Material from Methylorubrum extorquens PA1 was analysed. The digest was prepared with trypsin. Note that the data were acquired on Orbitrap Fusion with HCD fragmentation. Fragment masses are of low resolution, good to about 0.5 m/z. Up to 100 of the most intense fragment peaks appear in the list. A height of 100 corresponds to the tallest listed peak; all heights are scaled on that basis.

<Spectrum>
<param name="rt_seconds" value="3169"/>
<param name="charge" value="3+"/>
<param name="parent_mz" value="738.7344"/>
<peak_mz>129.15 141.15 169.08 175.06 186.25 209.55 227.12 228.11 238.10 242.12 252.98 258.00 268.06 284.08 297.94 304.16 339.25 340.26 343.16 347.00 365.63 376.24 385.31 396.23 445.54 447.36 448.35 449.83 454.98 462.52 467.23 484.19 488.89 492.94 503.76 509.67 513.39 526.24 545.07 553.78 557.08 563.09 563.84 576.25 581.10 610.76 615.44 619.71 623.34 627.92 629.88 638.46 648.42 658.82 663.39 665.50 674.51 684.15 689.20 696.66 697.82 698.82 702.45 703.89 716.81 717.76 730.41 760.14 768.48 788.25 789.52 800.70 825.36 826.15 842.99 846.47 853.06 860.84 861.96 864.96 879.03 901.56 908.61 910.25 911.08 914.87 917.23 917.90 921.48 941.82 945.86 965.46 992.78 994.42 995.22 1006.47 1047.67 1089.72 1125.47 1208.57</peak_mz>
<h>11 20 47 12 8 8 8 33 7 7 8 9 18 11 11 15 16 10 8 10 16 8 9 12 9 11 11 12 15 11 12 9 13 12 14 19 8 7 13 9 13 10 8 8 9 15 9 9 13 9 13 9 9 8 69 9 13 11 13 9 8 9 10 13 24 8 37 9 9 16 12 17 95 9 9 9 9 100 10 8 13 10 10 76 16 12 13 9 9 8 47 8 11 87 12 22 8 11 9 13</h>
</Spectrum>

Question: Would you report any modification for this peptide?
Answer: The answer is no.

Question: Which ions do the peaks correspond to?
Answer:
129.15 b2
175.06 y1
228.11 b3
304.16 y2
396.23 b5
576.25 y11-18^2+
623.34 b13^2+
658.82 b14^2+
663.39 b8
730.41 y6
825.36 y15^2+
860.84 y16^2+
910.25 y17^2+
945.86 y18^2+
994.42 y19^2+

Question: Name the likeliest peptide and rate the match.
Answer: GAVPAVAPERPISAPAPSIEER - 0.99

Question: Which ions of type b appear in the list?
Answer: b2, b3, b5, b8, b13 and b14.

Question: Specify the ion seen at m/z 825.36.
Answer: Peak at m/z 825.36, assigned y15^2+: the last 15 residues (PERPISAPAPSIEER), charge 2+.

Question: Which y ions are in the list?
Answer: y1, y2, y6, y15, y16, y17, y18 and y19.

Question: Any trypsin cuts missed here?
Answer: No missed cleavages.